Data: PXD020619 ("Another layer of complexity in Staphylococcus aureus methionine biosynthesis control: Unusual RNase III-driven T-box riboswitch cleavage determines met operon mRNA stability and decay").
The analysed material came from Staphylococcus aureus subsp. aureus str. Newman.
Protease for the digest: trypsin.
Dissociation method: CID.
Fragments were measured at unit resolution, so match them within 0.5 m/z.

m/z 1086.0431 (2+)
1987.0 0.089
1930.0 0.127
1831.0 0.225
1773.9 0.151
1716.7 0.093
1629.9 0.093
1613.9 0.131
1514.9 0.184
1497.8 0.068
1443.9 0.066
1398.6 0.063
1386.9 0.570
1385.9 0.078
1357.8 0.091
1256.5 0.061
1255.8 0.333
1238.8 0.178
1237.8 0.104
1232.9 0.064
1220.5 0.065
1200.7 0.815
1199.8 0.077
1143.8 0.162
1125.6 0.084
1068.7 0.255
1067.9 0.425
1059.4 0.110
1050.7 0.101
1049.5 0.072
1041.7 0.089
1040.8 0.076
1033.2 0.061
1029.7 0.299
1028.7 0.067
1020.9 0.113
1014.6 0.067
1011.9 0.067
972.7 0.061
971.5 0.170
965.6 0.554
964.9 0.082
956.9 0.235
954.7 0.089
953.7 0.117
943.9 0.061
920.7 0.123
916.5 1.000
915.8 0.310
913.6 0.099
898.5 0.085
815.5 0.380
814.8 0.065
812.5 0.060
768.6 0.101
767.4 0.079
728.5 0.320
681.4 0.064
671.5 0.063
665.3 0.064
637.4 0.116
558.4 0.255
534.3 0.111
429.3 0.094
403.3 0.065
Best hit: IQVGGSDQWGNITSGIELMR[+10.0083]
ID confidence: confident
Elemental formula: C86[13C]6H149N23[15N]4O31S
Precursor mass error: +0.0 ppm
Share of listed intensity explained: 68%
Backbone bonds with an ion: 15 of 19
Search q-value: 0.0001
Protein match: Tyrosine--tRNA ligase (tyrS, A6QHR2)
Location: 189-208
Precursor neutral mass: 2170.072 Da
Marked peaks: 916.5 (y8), 1200.7 (y11), 1386.9 (y12), 965.6 (y18^2+), 815.5 (y7), 1255.8 (b12), 728.5 (y6), 915.8 (y17^2+), 1029.7 (y9 or y19^2+), 558.4 (y4), 1831.0 (y17), 1514.9 (y13), 1238.8 (b12-NH3), 971.5 (b9), 1143.8 (y10), 1773.9 (y16), 1613.9 (b16), 1930.0 (y18), 1237.8 (b12-H2O), 768.6 (b8-NH3), 429.3 (y3), 1629.9 (y14), 1987.0 (b19), 898.5 (y8-H2O), 1125.6 (b11-NH3), 767.4 (b8-H2O), 1497.8 (y13-NH3), 1028.7 (b10), 1443.9 (b14), 671.5 (y5)